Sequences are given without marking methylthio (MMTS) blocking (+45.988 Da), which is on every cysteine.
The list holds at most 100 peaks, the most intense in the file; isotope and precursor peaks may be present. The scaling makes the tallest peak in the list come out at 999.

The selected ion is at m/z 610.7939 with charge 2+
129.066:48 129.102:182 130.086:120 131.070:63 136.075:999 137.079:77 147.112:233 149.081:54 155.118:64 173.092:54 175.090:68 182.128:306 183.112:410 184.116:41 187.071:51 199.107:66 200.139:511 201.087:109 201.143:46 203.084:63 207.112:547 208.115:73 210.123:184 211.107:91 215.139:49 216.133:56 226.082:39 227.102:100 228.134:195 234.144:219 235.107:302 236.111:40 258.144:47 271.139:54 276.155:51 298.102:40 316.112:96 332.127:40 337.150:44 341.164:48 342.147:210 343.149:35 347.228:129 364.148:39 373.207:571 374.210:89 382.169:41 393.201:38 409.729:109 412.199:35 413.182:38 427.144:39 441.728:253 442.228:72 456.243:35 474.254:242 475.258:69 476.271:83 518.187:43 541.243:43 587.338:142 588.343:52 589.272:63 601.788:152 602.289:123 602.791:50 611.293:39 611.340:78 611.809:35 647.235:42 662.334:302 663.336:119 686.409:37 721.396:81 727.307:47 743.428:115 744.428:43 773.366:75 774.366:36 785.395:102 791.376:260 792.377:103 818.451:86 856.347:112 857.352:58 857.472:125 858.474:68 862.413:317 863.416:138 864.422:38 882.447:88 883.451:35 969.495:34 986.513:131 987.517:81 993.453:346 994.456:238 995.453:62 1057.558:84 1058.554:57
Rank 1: QVMAEGEELSK - very high, 99%
Formula: C50H85N13O20S
Calculated monoisotopic mass: 1219.5755 Da
Error: -1.8 ppm
Backbone bonds with an ion: 8 of 10
From protein: TATA element modulatory factor 1 TATA binding domain-containing protein (AXG93_3017s1040, A0A176WHG9)
Organism: Marchantia polymorpha
Order taken from the database: Q1-V2, G6-E7
Assignments:
200.14 → a2
993.45 → y9
862.41 → y8
662.33 → y6
791.38 → y7
994.46 → y9 M+1
147.11 → y1
234.14 → y2
342.15 → b3-NH3
228.13 → b2
210.12 → b2-H2O
129.10 → y1-H2O
601.79 → precursor-H2O++
863.42 → y8 M+1
347.23 → y3
602.29 → precursor-H2O++ M+1
130.09 → y1-NH3
663.34 → y6 M+1
856.35 → b8-H2O
792.38 → y7 M+1
316.11 → internal-EGE
211.11 → b2-NH3
476.27 → y4
773.37 → y7-H2O
995.45 → y9 M+2
857.35 → b8-H2O M+1
216.13 → y2-H2O
602.79 → precursor-H2O++ M+2
341.16 → b3-H2O
727.31 → b7-H2O
201.14 → a2 M+1
541.24 → b5-H2O
332.13 → internal-MAE
298.10 → internal-EGE-H2O
413.18 → b4-NH3
864.42 → y8 M+2
774.37 → y7-H2O M+1
412.20 → b4-H2O
343.15 → b3-NH3 M+1
Probably co-isolated: YAENGVITPEK (2+, m/z 610.81): b2 235.11, y2 276.16, b3 364.15, y3 373.21, y4 474.25, y5 587.34, y6 686.41, y7 743.43, y8 857.47, y9 986.51

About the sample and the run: Species: Marchantia polymorpha. Digestion: trypsin. Which instrument and fragmentation? Orbitrap Exploris 480 and HCD.